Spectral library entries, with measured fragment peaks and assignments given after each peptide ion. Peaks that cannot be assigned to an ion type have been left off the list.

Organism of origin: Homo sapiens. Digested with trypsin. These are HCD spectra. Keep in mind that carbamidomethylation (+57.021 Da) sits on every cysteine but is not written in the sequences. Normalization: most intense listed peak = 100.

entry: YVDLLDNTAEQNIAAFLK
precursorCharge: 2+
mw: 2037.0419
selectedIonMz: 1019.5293
mz_values: [101.0713, 120.0809, 129.1023, 130.0861, 136.0756, 147.1127, 201.1229, 216.0980, 227.1756, 228.1344, 229.1181, 235.1436, 245.1312, 260.1971, 263.1385, 299.1721, 328.1877, 342.2023, 378.1657, 407.2657, 457.2305, 463.2559, 478.3025, 491.2502, 549.3386, 604.3325, 662.4230, 776.4608, 904.5283, 1033.5774, 1104.6111, 1205.6420, 1319.6947, 1417.6825, 1434.7253]
intensity_values: [11, 25, 25, 11, 68, 29, 32, 7, 4, 9, 30, 43, 7, 16, 26, 7, 16, 18, 100, 25, 7, 20, 24, 20, 28, 4, 8, 12, 16, 16, 23, 13, 15, 9, 27]
ion: ["imm(Q)", "imm(F)", "y1-H2O", "y1-NH3", "imm(Y)", "y1", "int(DL-CO)", "int(NT)", "int(LL)", "int(NI)", "int(DL)", "a2", "b2-H2O", "y2", "b2", "int(NIA)", "int(VDL)", "int(DLL)", "b3", "y3", "int(DLLD)", "a4", "y4", "b4", "y5", "b5", "y6", "y7", "y8", "y9", "y10", "y11", "y12", "y13-NH3", "y13"]
Conf.: confident, 99%

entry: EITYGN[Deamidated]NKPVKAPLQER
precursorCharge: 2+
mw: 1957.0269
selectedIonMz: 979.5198
mz_values: [136.0761, 175.1187, 197.1283, 215.1402, 243.1341, 287.0992, 304.1617, 326.1692, 344.1840, 437.1679, 489.2385, 519.3079, 583.3616, 631.8667, 640.3767, 642.3583, 661.2904, 697.8946, 713.3965, 726.4059, 807.9312, 841.4892, 858.4603, 970.5135, 1020.5870, 1037.6091, 1165.7043, 1279.7487, 1299.6716, 1316.6746, 1317.6842, 1451.8140, 1452.8076]
intensity_values: [10, 21, 4, 10, 4, 3, 4, 16, 12, 4, 7, 16, 7, 7, 67, 49, 4, 10, 32, 13, 15, 20, 18, 55, 3, 100, 13, 23, 8, 3, 4, 10, 11]
ion: ["imm(Y)", "y1", "int(PV)", "a2", "b2", "int(GN[Deamidated]N)", "y2", "b3-H2O", "b3", "int(TYGN[Deamidated])", "b4-H2O", "y9²⁺", "y10²⁺", "y11-NH3²⁺", "y11²⁺", "y5", "b6-H2O", "y12²⁺", "y6", "y13²⁺", "y14²⁺", "y7", "y15²⁺", "precursor-H2O²⁺", "y9-NH3", "y9", "y10", "y11", "b12-NH3", "b12", "b12 iso1", "y13", "y13 iso1"]
Conf.: probable, 95%

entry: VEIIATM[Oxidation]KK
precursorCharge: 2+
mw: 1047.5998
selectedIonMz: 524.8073
mz_values: [102.0552, 129.1023, 130.0863, 147.1127, 201.1233, 229.1182, 275.2076, 342.2022, 410.7511, 422.2419, 459.2935, 530.3284, 594.3281, 643.4125, 707.4098, 756.4990, 820.4952, 885.5428]
intensity_values: [37, 78, 24, 35, 64, 100, 9, 19, 8, 5, 6, 18, 38, 23, 33, 24, 21, 6]
ion: ["imm(E)", "y1-H2O", "y1-NH3", "y1", "a2", "b2", "y2", "b3", "y7²⁺", "y3", "y4-CH4SO", "y5-CH4SO", "y5", "y6-CH4SO", "y6", "y7-CH4SO", "y7", "y8-CH4SO"]
Conf.: confident, 99%